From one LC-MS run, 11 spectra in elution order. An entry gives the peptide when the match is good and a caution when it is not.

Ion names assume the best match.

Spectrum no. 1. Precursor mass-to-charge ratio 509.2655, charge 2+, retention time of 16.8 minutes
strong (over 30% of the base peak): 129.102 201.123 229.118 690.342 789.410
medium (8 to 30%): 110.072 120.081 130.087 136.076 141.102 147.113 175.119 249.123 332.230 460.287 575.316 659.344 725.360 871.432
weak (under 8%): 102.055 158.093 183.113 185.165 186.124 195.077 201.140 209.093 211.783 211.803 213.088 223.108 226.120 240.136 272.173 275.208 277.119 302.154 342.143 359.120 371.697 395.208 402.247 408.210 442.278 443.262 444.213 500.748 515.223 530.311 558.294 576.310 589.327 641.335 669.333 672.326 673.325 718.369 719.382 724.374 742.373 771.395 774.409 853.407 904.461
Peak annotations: 129.102 -> y1-H2O, 130.087 -> y1-NH3, 147.113 -> y1, 186.124 -> internal-GK, 201.123 -> a2, 229.118 -> b2, 275.208 -> y2, 332.230 -> y3, 359.120 -> internal-DN[Deamidated]Q, 395.208 -> y7++, 442.278 -> y4-H2O, 443.262 -> y4-NH3, 460.287 -> y4, 500.748 -> parent-NH3++, 558.294 -> y5-NH3, 575.316 -> y5, 672.326 -> y6-H2O, 690.342 -> y6, 771.395 -> y7-H2O, 789.410 -> y7, 853.407 -> b8-H2O
Possible peptides:
1. DLVDN[Deamidated]QGKK, 99%
Molecular formula: C42H72N12O17
Monoisotopic mass: 1016.5138 Da
Precursor mass error: +2.6 ppm
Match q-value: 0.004
Order not shown by the fragments: D1-L2

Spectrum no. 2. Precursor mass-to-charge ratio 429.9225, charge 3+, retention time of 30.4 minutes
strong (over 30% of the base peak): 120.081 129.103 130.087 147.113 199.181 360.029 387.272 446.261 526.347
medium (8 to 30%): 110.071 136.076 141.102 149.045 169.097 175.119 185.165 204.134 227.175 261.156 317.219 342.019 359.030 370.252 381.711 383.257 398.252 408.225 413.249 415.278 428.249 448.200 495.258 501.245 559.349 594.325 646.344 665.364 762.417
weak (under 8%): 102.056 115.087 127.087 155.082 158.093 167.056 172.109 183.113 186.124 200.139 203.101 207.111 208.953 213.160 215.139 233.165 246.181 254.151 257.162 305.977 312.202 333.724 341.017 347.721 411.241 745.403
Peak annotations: 120.081 -> Imm-F, 129.103 -> y1-H2O, 130.087 -> y1-NH3, 147.113 -> y1, 186.124 -> y2-H2O, 204.134 -> y2, 261.156 -> y3, 312.202 -> b5++, 347.721 -> b6++, 370.252 -> a3, 381.711 -> y8++, 398.252 -> b3, 408.225 -> y4, 495.258 -> y5, 526.347 -> b4, 594.325 -> y6, 665.364 -> y7, 762.417 -> y8
Possible peptides:
1. [Carbamidomethyl]-RIAKPAVSFGGK, 60%

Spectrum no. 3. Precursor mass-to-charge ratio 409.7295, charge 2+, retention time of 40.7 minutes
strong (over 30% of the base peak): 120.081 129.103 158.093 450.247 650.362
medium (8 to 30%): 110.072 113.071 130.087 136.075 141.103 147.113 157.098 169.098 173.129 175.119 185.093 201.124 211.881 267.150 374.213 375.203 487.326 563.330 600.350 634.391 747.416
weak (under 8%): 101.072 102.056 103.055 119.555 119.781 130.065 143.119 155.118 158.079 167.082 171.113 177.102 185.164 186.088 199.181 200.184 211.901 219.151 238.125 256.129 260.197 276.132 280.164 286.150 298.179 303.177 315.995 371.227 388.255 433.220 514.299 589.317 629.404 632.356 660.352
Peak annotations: 101.072 -> Imm-Q, 120.081 -> Imm-F, 141.103 -> a2, 157.098 -> internal-PS-CO, 158.093 -> y1-NH3, 167.082 -> internal-PS-H2O, 169.098 -> b2, 173.129 -> internal-SL-CO, 175.119 -> y1, 185.093 -> internal-PS, 201.124 -> internal-SL, 256.129 -> b3, 286.150 -> y2-NH3, 303.177 -> y2, 374.213 -> y6++, 433.220 -> y3-NH3, 450.247 -> y3, 563.330 -> y4, 632.356 -> y5-H2O, 650.362 -> y5, 747.416 -> y6
Possible peptides:
1. APSLFQR, 99%
Molecular formula: C37H59N11O10
Monoisotopic mass: 817.4446 Da
Precursor mass error: -0.2 ppm
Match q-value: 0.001
Order not shown by the fragments: none

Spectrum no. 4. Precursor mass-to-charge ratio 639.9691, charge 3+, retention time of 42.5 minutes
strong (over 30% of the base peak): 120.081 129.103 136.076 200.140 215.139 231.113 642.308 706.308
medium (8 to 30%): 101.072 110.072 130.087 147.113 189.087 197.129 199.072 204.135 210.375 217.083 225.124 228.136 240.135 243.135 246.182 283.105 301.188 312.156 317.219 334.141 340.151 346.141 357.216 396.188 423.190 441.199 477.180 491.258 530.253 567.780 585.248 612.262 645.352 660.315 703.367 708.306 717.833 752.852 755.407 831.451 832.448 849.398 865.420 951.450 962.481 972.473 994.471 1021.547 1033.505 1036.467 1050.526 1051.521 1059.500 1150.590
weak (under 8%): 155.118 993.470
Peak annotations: 110.072 -> Imm-H, 136.076 -> Imm-Y, 283.105 -> b3-H2O, 396.188 -> b4-H2O, 491.258 -> y5, 530.253 -> y9++, 660.315 -> y11++, 752.852 -> y13++, 865.420 -> y8, 1059.500 -> y9
Possible peptides:
1. EGNLANPYH[Carbamidomethyl]TSWGASTR, 40%

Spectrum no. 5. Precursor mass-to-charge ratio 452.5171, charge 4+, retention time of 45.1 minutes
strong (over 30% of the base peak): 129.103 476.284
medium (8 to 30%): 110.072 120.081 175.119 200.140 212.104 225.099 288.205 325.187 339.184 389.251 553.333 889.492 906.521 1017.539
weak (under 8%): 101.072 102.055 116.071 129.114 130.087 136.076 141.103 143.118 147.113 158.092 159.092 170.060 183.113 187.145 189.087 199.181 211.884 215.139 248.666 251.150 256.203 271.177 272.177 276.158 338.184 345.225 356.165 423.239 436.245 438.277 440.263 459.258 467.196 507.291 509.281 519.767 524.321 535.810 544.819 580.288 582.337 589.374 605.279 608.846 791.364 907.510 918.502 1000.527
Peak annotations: 101.072 -> Imm-Q, 110.072 -> Imm-H, 129.114 -> Imm-R, 158.092 -> y1-NH3, 175.119 -> y1, 183.113 -> b2-NH3, 200.140 -> b2, 271.177 -> y2-NH3, 288.205 -> y2, 325.187 -> internal-PNI, 338.184 -> internal-LHS, 389.251 -> y3, 459.258 -> y4-NH3, 476.284 -> y4, 507.291 -> b5-NH3, 519.767 -> y9-NH3++, 524.321 -> b5, 535.810 -> b10-H2O++, 544.819 -> b10++, 589.374 -> y5, 608.846 -> b11++, 918.502 -> y8
Possible peptides:
1. AKPNIILHSNQLSTIR isolated at M+2, 98%
Molecular formula: C79H137N25O23
Monoisotopic mass: 1804.0319 Da
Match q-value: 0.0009
Order not shown by the fragments: A1-K2, P3-I5, I6-H8, S9-N10

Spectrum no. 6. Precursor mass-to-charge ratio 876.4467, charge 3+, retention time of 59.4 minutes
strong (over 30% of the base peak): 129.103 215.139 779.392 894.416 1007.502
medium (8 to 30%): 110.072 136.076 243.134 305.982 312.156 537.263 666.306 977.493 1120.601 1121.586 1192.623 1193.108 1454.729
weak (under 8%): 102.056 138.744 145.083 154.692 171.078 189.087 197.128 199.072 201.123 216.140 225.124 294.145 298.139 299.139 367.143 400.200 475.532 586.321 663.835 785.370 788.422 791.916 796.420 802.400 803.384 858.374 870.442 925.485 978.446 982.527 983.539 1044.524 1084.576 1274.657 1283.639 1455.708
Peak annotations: 102.056 -> a1, 136.076 -> Imm-Y, 171.078 -> internal-ST-H2O, 189.087 -> internal-ST, 201.123 -> internal-IS, 215.139 -> a2, 225.124 -> b2-H2O, 243.134 -> b2, 312.156 -> b3-H2O, 537.263 -> y5, 663.835 -> b12-NH3++, 666.306 -> y6, 779.392 -> y7, 785.370 -> b7-H2O, 791.916 -> y14++, 803.384 -> b7, 870.442 -> parent-NH3+++, 894.416 -> y8, 1007.502 -> y9, 1044.524 -> b9, 1084.576 -> y19++, 1120.601 -> y10, 1192.623 -> y21++, 1283.639 -> y11, 1454.729 -> y13
Possible peptides:
1. EISESKEQLKGNYILDLESTSSR isolated at M+1, 98%
Molecular formula: C111H184N30O43
Monoisotopic mass: 2625.3134 Da
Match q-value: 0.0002
Order not shown by the fragments: E1-I2, S3-E4, S5-E7, Q8-L9, G11-N12, S19-R23

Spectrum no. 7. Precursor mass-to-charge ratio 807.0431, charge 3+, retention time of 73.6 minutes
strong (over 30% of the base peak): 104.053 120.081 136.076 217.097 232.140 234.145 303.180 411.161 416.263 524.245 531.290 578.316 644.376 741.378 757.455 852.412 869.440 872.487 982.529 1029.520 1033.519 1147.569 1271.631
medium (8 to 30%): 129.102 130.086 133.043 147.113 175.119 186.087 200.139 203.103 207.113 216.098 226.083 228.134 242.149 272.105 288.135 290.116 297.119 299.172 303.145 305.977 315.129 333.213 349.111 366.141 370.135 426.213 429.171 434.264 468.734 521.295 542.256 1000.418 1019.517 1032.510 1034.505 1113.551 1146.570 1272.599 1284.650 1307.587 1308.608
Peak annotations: 104.053 -> Imm-M, 129.102 -> y1-H2O, 130.086 -> y1-NH3, 136.076 -> Imm-Y, 147.113 -> y1, 186.087 -> internal-NA, 200.139 -> internal-NI-CO, 216.098 -> a2, 226.083 -> b2-H2O, 228.134 -> internal-NI, 234.145 -> y2, 242.149 -> internal-LQ, 272.105 -> internal-GTM-H2O, 290.116 -> internal-GTM, 297.119 -> b3-H2O, 299.172 -> internal-ANI, 315.129 -> b3, 333.213 -> y3, 411.161 -> b4-H2O, 426.213 -> y8-H2O++, 429.171 -> b4, 434.264 -> y4, 521.295 -> y5, 524.245 -> b5-H2O, 542.256 -> b5, 578.316 -> y6, 741.378 -> y7, 852.412 -> y8-NH3, 869.440 -> y8, 982.529 -> y9, 1113.551 -> y10, 1271.631 -> y12
Possible peptides:
1. ENANINGNTAM[Oxidation]GTMLQYGSTVSK isolated at M+2, 90%
Molecular formula: C98H161N29O38S2
Monoisotopic mass: 2416.0999 Da
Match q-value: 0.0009
Order not shown by the fragments: E1-A3, N6-M11, G12-T13

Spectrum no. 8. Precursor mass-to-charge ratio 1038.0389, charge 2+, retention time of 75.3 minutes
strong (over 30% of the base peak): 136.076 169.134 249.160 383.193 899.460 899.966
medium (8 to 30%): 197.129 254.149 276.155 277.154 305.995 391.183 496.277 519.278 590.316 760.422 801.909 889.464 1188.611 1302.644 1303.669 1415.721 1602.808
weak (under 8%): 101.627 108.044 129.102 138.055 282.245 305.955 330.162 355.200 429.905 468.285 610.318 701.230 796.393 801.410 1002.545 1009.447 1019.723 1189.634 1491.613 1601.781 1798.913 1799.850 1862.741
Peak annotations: 129.102 -> y1-H2O, 136.076 -> Imm-Y, 169.134 -> internal-PV-CO, 197.129 -> internal-PV, 249.160 -> a2, 254.149 -> internal-PVG, 276.155 -> y2, 277.154 -> b2, 383.193 -> internal-PVGE, 391.183 -> y3, 496.277 -> internal-PVGEI, 519.278 -> y4, 590.316 -> y5, 610.318 -> internal-PVGEIN, 760.422 -> y7, 801.410 -> y15++, 801.909 -> y15++ isotope, 889.464 -> y8, 899.460 -> y17++, 899.966 -> b17++, 1002.545 -> y9, 1188.611 -> y11, 1302.644 -> y12, 1415.721 -> y13, 1601.781 -> y15, 1798.913 -> b17
Possible peptides:
1. YIPVGEINGEIEGLAKDEK isolated at M+1, 99%
Molecular formula: C92H148N22O32
Monoisotopic mass: 2073.0630 Da
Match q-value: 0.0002
Order not shown by the fragments: Y1-I2, P3-V4, G5-E6, G9-E10, G13-L14, E18-K19

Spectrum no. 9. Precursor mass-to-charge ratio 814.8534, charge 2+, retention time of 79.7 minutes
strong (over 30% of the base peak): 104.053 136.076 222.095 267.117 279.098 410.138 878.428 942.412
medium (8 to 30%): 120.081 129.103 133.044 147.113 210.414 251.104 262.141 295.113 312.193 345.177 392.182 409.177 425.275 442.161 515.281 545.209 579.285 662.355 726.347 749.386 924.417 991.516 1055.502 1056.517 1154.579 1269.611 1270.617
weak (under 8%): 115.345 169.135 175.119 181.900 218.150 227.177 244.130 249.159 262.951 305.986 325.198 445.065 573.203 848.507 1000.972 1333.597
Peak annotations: 104.053 -> Imm-M, 120.081 -> Imm-F, 129.103 -> y1-H2O, 136.076 -> Imm-Y, 147.113 -> y1, 244.130 -> y2-H2O, 251.104 -> internal-YD-CO, 262.141 -> y2, 267.117 -> a2, 279.098 -> internal-YD, 295.113 -> b2, 345.177 -> y3-CH4SO, 392.182 -> internal-DYI, 409.177 -> y3, 410.138 -> b3, 442.161 -> internal-YDY, 515.281 -> y5-CH4SO, 545.209 -> a4, 573.203 -> b4, 579.285 -> y5, 662.355 -> y6-CH4SO, 726.347 -> y6, 749.386 -> y7-CH4SO, 878.428 -> y8-CH4SO, 924.417 -> y8-H2O, 942.412 -> y8, 991.516 -> y9-CH4SO, 1055.502 -> y9, 1154.579 -> y10-CH4SO, 1333.597 -> y11
Possible peptides:
1. MYDYIESFGLM[Oxidation]DK isolated at M+1, 99%
Molecular formula: C73H106N14O24S2
Monoisotopic mass: 1626.6946 Da
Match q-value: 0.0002
Order not shown by the fragments: M1-Y2, E6-S7, G9-L10

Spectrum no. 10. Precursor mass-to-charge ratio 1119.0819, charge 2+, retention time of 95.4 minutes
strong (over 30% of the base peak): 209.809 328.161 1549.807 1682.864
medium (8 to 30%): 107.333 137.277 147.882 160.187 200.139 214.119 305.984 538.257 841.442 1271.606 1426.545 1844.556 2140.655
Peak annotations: 214.119 -> b2, 328.161 -> b3, 538.257 -> b5-NH3, 841.442 -> y6, 1271.606 -> y10
Possible peptides:
1. VNNLNPISISLDDYFIDRK isolated at M+1, 60%

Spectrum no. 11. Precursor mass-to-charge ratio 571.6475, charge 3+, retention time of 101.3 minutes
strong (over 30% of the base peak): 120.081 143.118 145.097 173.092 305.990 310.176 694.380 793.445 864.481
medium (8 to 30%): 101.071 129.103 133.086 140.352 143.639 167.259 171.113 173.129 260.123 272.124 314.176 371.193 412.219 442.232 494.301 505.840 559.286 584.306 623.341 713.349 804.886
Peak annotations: 120.081 -> Imm-F, 129.103 -> y1-H2O, 143.118 -> internal-VA-CO, 145.097 -> a2, 171.113 -> internal-VA, 173.092 -> b2, 260.123 -> b3, 272.124 -> internal-AEA, 310.176 -> y2, 371.193 -> internal-AVAE, 494.301 -> y4, 584.306 -> b7-H2O, 623.341 -> y5, 694.380 -> y6, 793.445 -> y7, 864.481 -> y8
Possible peptides:
1. TASITGAFVAVAEAIYK isolated at M+1, 99%
Molecular formula: C79H126N18O24
Monoisotopic mass: 1710.9192 Da
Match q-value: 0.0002
Order not shown by the fragments: T1-A2, I4-V9, A14-I15, Y16-K17

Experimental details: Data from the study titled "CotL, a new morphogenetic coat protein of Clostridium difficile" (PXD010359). The biological source of the sample is Clostridioides difficile 630. Sample details: strain: 630; material: spores; extract: total spore proteins, urea 8 M. Protease for the digest: trypsin. The spectra come from Q Exactive HF, and fragmentation was by HCD.